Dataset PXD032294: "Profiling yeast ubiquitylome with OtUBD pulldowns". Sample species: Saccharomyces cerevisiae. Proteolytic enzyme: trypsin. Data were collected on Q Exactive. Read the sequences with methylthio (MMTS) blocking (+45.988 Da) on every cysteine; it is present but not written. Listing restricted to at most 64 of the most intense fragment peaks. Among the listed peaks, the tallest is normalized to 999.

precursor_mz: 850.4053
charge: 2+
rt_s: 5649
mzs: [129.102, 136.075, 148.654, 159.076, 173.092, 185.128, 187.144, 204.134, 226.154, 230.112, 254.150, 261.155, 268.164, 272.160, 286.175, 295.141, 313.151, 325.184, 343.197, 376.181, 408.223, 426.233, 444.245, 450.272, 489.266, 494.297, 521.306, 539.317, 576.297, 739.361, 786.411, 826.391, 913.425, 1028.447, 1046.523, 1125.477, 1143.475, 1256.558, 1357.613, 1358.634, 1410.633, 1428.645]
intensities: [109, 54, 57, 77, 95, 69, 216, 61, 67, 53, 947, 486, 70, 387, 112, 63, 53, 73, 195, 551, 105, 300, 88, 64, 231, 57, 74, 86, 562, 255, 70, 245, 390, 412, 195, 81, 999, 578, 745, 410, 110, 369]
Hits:
1. GTIATLDDSSYSIDGGK (prob. 0.99)
Modified residues: none
Calculated mass: 1698.7948 Da
Precursor mass error: +0.7 ppm
Explained intensity: 85%
Backbone bonds with an ion: 14 of 16
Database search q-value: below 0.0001
Source protein: Glutamate synthase [NADH] (GLT1, Q12680)
Species: Saccharomyces cerevisiae
Stretches of unproven order: G1-T2, G16-K17
Labelled peaks: 204.134 y2, 261.155 y3, 376.181 y4, 489.266 y5, 576.297 y6, 739.361 y7, 826.391 y8, 913.425 y9, 1028.447 y10, 1143.475 y11, 1256.558 y12, 1357.613 y13, 1428.645 y14, 159.076 b2, 272.160 b3, 343.197 b4, 444.245 b5, 129.102 y1-18, 1410.633 y14-18, 254.150 b3-18, 325.184 b4-18, 426.233 b5-18, 539.317 b6-18, 173.092 AT internal, 185.128 IA internal, 268.164 TIA-18 internal, 286.175 TIA internal, 136.075 Imm-Y